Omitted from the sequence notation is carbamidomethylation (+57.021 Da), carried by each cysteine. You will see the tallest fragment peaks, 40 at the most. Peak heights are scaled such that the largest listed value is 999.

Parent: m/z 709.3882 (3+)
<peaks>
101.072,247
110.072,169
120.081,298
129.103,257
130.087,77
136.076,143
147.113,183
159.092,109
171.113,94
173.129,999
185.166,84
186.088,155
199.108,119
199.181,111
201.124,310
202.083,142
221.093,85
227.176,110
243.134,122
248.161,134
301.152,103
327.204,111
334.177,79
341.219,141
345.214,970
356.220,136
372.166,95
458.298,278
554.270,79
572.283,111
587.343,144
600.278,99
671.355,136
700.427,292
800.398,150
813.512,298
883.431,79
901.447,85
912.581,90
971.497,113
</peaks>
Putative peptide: TVFSHVETQGQVLLELPTK (prob. 99%)
Chemical formula: C96H156N24O30
Protein match: Fatty acid synthase subunit beta (cel-2, V5IMJ4)
Residues the ladder does not order: T1-V2, F3-H5, Q9-Q11
Labelled peaks:
mz,ion
147.113,y1+
248.161,y2+
345.214,y3+
458.298,y4+
587.343,y5+
700.427,y6+
813.512,y7+
912.581,y8+
201.124,b2+
572.283,b5+
671.355,b6+
800.398,b7+
901.447,b8+
129.103,y1-H2O+
130.087,y1-NH3+
327.204,y3-H2O+
554.270,b5-H2O+
883.431,b8-H2O+
173.129,a2+
171.113,internal-PT-CO
186.088,internal-QG
199.108,internal-PT
199.181,internal-LL-CO
227.176,internal-LL
243.134,internal-LE
334.177,internal-VFS
341.219,internal-QVL
356.220,internal-LLE
372.166,internal-FSH
101.072,Imm-Q
110.072,Imm-H
120.081,Imm-F

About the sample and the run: Sampled organism(s): Neurospora crassa. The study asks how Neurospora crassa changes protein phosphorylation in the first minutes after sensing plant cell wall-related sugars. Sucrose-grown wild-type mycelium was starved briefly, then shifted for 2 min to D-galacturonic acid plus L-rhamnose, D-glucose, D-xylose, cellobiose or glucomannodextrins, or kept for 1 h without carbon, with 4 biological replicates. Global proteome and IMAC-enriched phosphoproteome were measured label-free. The peptides come from proteins digested with trypsin. Acquisition instrument: Q Exactive.